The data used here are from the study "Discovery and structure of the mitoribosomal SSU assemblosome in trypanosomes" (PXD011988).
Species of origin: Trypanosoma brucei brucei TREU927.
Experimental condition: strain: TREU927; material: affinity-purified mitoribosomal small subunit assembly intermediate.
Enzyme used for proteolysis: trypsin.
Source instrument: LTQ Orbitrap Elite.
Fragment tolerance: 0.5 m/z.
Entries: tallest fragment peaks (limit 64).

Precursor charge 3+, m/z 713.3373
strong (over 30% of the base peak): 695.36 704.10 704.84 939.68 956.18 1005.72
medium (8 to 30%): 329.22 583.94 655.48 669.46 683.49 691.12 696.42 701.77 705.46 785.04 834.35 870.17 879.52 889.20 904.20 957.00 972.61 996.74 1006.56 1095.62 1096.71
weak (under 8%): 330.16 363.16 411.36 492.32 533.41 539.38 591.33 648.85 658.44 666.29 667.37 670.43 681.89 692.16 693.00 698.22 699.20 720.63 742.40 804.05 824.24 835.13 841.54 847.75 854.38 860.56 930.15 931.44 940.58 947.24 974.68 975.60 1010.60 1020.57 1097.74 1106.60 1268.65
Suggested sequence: KVGDAVETGDTWC[Carbamidomethyl]KVETDK
ID confidence: 0.99
Monoisotopic mass: 2136.9997 Da
Mass error: -4.5 ppm
Taxon: Trypanosoma brucei
Residues whose order the peaks leave open: G3-D4, E7-D10, C13-K14, T17-K19
What each peak is:
| m/z | ion |
|---|---|
| 956.18 | y17(2+) |
| 1005.72 | y18(2+) |
| 996.74 | b18(2+) or y18-H2O(2+) |
| 583.94 | y9(2+) |
| 870.17 | y15(2+) |
| 701.77 | b13-NH3(2+) or b13-H2O(2+) |
| 972.61 | b10 |
| 879.52 | y7 |
| 834.35 | y14(2+) |
| 785.04 | y13(2+) |
| 363.16 | y3 |
| 591.33 | y5 |
| 533.41 | y8(2+) |
| 492.32 | y4 |